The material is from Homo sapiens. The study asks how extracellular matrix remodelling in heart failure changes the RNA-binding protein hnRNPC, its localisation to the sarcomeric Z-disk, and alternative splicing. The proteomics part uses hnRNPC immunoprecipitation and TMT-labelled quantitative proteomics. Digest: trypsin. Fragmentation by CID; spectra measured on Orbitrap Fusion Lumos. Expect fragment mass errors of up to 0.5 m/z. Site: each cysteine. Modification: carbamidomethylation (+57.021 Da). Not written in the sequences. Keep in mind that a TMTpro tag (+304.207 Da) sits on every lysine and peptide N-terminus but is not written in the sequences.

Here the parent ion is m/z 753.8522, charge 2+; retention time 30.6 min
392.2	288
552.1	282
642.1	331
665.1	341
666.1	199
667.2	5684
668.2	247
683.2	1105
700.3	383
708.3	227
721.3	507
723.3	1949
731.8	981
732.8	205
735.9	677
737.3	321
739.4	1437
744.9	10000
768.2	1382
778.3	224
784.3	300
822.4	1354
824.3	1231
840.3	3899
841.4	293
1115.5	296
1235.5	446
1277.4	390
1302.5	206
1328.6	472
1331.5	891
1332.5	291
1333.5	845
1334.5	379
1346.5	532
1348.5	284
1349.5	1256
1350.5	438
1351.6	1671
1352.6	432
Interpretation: SCDTPPP[+15.9949]CPR
How sure: speculative
Next best: SCDTPP[+15.9949]PCPR (speculative); SCDTP[+15.9949]PPCPR (speculative)
The doubt is over which residue is modified.
Labelled peaks for the first candidate:
392.2	288 = b1
552.1	282 = b2
642.1	331 = y5
665.1	341 = ?
666.1	199 = ?
667.2	5684 = b3
668.2	247 = b3 isotope
683.2	1105 = ?
700.3	383 = ?
708.3	227 = ?
721.3	507 = y6-H2O
723.3	1949 = ?
731.8	981 = ?
732.8	205 = ?
735.9	677 = ?
737.3	321 = ?
739.4	1437 = y6
744.9	10000 = parent-H2O++
768.2	1382 = b4
778.3	224 = ?
784.3	300 = ?
822.4	1354 = y7-H2O
824.3	1231 = ?
840.3	3899 = y7
841.4	293 = y7 isotope
1115.5	296 = y9
1235.5	446 = b8
1277.4	390 = ?
1302.5	206 = ?
1328.6	472 = ?
1331.5	891 = ?
1332.5	291 = b9
1333.5	845 = ?
1334.5	379 = ?
1346.5	532 = ?
1348.5	284 = ?
1349.5	1256 = ?
1350.5	438 = ?
1351.6	1671 = ?
1352.6	432 = ?